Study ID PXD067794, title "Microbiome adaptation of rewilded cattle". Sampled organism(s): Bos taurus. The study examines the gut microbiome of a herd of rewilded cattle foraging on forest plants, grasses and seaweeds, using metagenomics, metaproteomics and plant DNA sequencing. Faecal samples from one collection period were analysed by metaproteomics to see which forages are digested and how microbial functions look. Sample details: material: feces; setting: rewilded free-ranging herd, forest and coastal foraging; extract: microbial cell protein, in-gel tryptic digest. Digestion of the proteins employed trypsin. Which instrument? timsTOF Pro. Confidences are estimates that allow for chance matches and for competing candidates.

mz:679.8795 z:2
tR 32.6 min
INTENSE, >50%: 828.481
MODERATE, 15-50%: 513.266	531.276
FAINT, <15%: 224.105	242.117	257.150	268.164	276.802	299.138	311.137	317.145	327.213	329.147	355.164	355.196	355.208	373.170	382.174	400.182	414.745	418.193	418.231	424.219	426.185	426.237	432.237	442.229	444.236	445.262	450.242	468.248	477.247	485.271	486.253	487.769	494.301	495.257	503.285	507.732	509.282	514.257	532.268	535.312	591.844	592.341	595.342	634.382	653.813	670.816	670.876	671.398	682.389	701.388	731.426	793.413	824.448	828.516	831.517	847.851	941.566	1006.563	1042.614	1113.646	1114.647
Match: ASSATLPPVTVTSK
Posterior probability: 99%
Elemental formula: C59H103N15O21; Monoisotopic mass: 1357.7453 Da; Mass error: -0.6 ppm; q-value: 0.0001; Protein match: Calcium-activated chloride channel regulator 1 (CLCA1, F1MGZ5); Location: 583-596; Order not shown by the fragments: A1-S3, T10-K14
Fragment ions: y(8) = 828.481 | b(6)-H2O = 513.266 | b(6) = 531.276 | b(5)-H2O = 400.182 | parent-H2O(2+) = 670.876 | y(9) = 941.566 | y(8)(2+) = 414.745 | y(10) = 1042.614 | a(6) = 503.285 | b(5) = 418.193 | y(7) = 731.426 | y(5) = 535.312 | b(4) = 317.145 | b(4)-H2O = 299.138 | int PPVTVT = 595.342 | y(12)-H2O(2+) isotope = 592.341 | y(6) = 634.382 | b(9) = 824.448 | y(11) isotope = 1114.647 | y(12)-H2O(2+) = 591.844 | b(11)-H2O = 1006.563 | y(11) = 1113.646